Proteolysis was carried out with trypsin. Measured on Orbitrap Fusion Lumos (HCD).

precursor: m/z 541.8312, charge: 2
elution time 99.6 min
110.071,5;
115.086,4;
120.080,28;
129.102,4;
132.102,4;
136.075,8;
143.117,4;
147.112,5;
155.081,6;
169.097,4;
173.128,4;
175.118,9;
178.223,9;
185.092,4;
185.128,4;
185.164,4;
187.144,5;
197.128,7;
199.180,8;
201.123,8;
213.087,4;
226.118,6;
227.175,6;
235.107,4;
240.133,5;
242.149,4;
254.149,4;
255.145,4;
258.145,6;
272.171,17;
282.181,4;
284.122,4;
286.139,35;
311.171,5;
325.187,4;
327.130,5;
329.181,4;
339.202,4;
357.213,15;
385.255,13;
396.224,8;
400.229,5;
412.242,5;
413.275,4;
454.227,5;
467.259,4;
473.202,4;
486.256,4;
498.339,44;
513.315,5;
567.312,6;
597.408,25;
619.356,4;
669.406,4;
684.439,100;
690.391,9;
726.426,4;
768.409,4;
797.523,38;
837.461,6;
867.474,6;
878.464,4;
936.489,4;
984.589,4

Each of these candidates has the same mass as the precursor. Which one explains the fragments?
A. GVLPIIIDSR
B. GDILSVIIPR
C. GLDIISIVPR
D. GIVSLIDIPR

The answer is B. The b and y ions that match come to 2 for A, 9 for B, 6 for C and 5 for D.

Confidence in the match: 0.99
Peak assignments:
mz,ion
684.439,y6
498.339,y4
797.523,y7
286.139,b3
597.408,y5
272.171,y2
385.255,y3
175.118,y1
199.180,internal IL-CO
201.123,internal LS
258.145,a3
227.175,internal IL
567.312,b6-H2O
413.275,internal ILSV
486.256,b5
255.145,y2-NH3
173.128,internal LS-CO